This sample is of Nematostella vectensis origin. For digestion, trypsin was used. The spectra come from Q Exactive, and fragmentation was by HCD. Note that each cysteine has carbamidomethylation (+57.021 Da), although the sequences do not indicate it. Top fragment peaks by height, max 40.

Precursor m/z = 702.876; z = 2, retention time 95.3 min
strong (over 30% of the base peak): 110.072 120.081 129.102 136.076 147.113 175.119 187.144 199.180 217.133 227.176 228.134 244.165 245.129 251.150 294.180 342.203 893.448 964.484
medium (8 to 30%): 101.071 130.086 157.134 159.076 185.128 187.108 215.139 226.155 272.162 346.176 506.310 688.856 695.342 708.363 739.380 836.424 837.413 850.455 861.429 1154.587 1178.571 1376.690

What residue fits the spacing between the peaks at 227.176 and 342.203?
The residue matching the gap of 115.027 is aspartate (D), residue mass 115.027.

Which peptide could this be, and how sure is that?
1. LLDVAGGTGDIAFR (confident, 99%)

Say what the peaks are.
F immonium 120.08
y1 175.12
a2 199.18
b2 227.18
int. VAG 228.13
b3 342.20
y4 506.31
y8 836.42
y9 893.45
y10 964.48
y12 1178.57